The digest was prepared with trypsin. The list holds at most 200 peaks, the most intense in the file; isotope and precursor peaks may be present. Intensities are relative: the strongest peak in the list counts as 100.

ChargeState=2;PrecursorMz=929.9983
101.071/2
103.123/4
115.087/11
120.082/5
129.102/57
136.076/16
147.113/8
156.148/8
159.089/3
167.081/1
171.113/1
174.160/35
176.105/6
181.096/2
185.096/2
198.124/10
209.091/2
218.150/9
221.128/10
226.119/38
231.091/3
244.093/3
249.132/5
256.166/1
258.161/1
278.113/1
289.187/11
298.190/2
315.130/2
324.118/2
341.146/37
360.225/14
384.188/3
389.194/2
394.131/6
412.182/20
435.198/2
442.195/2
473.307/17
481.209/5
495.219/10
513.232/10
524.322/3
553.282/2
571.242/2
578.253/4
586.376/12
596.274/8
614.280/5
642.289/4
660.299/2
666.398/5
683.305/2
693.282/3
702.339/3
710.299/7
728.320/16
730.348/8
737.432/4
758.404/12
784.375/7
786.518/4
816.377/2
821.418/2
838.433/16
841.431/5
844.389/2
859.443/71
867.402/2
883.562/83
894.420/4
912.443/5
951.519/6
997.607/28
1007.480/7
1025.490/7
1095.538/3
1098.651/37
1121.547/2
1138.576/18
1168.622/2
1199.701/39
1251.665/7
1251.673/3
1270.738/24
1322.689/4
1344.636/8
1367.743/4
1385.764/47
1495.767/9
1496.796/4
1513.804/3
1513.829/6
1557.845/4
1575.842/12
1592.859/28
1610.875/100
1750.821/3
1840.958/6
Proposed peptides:
#1 FTPQDATTNPSLILAAAK | secure, 99%
Modified residues: none
Molecular formula: C83H135N21O27
Precursor mass error: -0.9 ppm
Share of listed intensity explained: 60%
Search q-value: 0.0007
Neutral mass: 1857.982 Da
Order taken from the database: F1-T2, P10-I13
Matched peaks: 101.071 immonium Q, 120.082 immonium F, 129.102 y1-H2O, 147.113 y1, 198.124 PQ-CO internal, 218.150 y2, 221.128 a2, 226.119 PQ internal, 244.093 QD internal, 256.166 LAA internal, 289.187 y3, 315.130 QDA internal, 341.146 PQD internal, 360.225 y4, 412.182 PQDA internal, 442.195 TPQD internal, 473.307 y5, 513.232 PQDAT internal, 614.280 PQDATT internal, 642.289 b6-H2O, 660.299 b6, 844.389 b8-H2O, 883.562 y9, 997.607 y10, 1098.651 y11, 1199.701 y12, 1270.738 y13, 1367.743 y14-H2O, 1385.764 y14, 1496.796 y15-NH3, 1513.829 y15, 1592.859 y16-H2O, 1610.875 y16